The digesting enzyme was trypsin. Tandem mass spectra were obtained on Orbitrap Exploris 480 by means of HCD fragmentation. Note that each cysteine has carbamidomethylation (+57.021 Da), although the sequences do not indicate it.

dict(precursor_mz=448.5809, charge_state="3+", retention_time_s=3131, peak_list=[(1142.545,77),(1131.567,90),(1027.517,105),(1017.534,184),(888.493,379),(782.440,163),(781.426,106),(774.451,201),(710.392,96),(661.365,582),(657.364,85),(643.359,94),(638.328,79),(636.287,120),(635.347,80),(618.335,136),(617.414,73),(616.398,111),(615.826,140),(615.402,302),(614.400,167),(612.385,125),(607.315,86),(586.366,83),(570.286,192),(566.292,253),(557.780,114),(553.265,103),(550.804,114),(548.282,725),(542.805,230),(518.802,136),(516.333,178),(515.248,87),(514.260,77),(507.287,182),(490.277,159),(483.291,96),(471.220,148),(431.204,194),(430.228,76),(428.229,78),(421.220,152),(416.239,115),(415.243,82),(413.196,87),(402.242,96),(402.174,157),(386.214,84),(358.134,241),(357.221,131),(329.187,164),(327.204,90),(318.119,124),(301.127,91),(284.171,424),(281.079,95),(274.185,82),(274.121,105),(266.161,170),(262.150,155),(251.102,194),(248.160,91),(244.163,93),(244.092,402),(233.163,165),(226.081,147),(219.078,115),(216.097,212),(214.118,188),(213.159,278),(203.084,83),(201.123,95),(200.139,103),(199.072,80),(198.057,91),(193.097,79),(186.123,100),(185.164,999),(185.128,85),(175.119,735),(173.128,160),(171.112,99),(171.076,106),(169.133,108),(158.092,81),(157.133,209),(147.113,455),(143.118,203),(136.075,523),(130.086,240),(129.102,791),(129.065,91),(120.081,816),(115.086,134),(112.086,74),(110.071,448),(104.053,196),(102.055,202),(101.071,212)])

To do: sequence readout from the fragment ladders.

Taking the precursor at m/z 448.5809 with its charge of 3+, we get a neutral mass of 1342.721 Da.

y series | from C-terminus | start H2O + H+ (19.018):
y1 147.113: +128.095 = K
y2 284.171: +137.058 = H
y4 548.282: +264.111 = possibly T + Y (order not shown)
y5 661.365: +113.083 = L/I
y6 774.451: +113.086 = L/I
y7 888.493: +114.042 = N
y8 1017.534: +129.041 = E
y9 1131.567: +114.033 = N
From the last y ion up to MH+: 212.16 = possibly L/I + V (order not shown)

We read the b series from the N-terminus, starting from a proton (1.007):
b2 213.159: +212.152 = possibly L/I + V (order not shown)
b3 327.204: +114.045 = N
b5 570.286: +243.082 = possibly D + Q, or E + N, or G + W (order not shown)

From these steps alone: [212.152 Da]NENLL[264.111 Da]HK. L = Leu or Ile.

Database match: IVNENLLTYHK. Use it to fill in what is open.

IV weighs 212.152, for the gap of 212.152.
TY weighs 264.111, for the gap of 264.111.
The whole peptide comes to 1342.725 Da, against 1342.721 measured.

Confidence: confident
Assigned peaks: a2 (185.164), y1-H2O (129.102), y4 (548.282), y5 (661.365), imm(Y) (136.075), y1 (147.113), imm(H) (110.071), y2 (284.171), y7 (888.493), b2 (213.159), y9^2 (566.292), internal NEN (358.134), y1-NH3 (130.086), imm(E) (102.055), y6 (774.451), b5 (570.286), y8 (1017.534), y2-H2O (266.161), internal TYH (402.174), internal NENL (471.220), y10^2 (615.826), y9-NH3^2 (557.780), b5-NH3 (553.265), y5-H2O (643.359), y9 (1131.567), b3 (327.204), y10-NH3^2 (607.315)